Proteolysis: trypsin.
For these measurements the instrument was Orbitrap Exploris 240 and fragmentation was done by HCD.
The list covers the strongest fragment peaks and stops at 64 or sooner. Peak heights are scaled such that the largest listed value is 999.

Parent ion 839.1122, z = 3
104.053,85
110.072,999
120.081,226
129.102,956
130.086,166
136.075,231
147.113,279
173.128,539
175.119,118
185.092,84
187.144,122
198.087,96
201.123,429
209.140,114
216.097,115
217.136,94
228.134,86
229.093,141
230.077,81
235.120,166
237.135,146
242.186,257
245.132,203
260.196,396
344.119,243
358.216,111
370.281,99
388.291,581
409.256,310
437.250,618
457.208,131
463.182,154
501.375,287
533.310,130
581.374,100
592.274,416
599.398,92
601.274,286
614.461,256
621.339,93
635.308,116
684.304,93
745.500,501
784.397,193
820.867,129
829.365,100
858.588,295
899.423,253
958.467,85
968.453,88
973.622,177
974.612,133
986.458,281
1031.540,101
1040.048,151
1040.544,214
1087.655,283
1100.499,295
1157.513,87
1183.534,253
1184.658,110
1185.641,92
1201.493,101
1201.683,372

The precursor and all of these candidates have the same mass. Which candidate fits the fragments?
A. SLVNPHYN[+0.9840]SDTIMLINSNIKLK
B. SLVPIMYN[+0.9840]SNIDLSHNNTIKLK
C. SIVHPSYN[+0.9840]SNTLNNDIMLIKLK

Answer: C
Matches (b and y ions) = 5 for A, 5 for B and 18 for C.

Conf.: 98%
Peaks accounted for:
imm(M)	104.053
imm(H)	110.072
y1-H2O	129.102
y1-NH3	130.086
imm(Y)	136.075
y1	147.113
a2	173.128
PS internal	185.092
NT-H2O internal	198.087
b2	201.123
VH-CO internal	209.140
NT internal	216.097
IM-CO internal	217.136
LN internal	228.134
NN internal	229.093
ND internal	230.077
HP internal	235.120
VH internal	237.135
y2-H2O	242.186
IM internal	245.132
y2	260.196
NND internal	344.119
IML internal	358.216
y3-H2O	370.281
y3	388.291
a4	409.256
b4	437.250
PSYN[+0.9840] internal	463.182
y4	501.375
b11-H2O(2+)	592.274
b11(2+)	601.274
y5	614.461
b6	621.339
y6	745.500
b7	784.397
b15-NH3(2+)	820.867
y7	858.588
b8	899.423
a9	958.467
b9-H2O	968.453
b9	986.458
y18-NH3(2+)	1031.540
y18(2+)	1040.048
y18(2+)+i	1040.544
y9	1087.655
b10	1100.499
b11-H2O	1183.534
y10-NH3	1184.658
y10	1201.683